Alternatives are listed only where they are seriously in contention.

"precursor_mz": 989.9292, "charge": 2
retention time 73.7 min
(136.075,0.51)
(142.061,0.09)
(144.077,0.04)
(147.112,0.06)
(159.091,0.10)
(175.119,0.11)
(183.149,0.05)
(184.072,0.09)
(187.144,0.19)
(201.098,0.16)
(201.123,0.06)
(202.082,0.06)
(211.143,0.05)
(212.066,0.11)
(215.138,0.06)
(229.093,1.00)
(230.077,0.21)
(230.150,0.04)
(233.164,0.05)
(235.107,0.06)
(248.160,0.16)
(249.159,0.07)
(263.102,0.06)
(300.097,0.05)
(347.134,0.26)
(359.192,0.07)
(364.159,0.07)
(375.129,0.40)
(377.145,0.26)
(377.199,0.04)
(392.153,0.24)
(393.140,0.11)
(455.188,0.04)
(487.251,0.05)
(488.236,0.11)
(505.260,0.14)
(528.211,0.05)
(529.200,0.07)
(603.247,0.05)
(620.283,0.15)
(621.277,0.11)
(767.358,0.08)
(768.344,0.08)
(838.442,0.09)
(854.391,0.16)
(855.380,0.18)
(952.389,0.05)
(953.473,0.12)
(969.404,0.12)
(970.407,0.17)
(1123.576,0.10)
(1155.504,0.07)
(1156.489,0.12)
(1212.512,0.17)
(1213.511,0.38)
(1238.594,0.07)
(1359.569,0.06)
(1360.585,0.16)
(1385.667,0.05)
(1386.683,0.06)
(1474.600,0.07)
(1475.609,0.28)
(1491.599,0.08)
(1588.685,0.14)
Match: (cam)-NGYIDFGWDSFDQETK, probability 0.65; alternatively other, probability 0.35
Observed mass: 1977.844 Da
Peaks accounted for:
y1	147.112
y2	248.160
y3	377.199
y4	505.260
y5	620.283
y6	767.358
y7	854.391
y8	969.404
y9	1155.504
b2	229.093
b3	392.153
b10	1212.512
b11	1359.569
b12	1474.600
y2-H2O	230.150
y3-H2O	359.192
y4-H2O	487.251
y4-NH3	488.236
y8-NH3	952.389
b2-NH3	212.066
b3-NH3	375.129
b5-NH3	603.247
a1	144.077
a2	201.098
a3	364.159
internal SF	235.107
internal DF	263.102
immonium Y	136.075
immonium W	159.091

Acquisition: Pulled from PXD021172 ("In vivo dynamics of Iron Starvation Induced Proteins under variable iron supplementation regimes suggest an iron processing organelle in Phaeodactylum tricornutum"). Species sampled: Phaeodactylum tricornutum. The sample: material: cells. Proteins were proteolysed with trypsin. Spectra from Q Exactive Plus.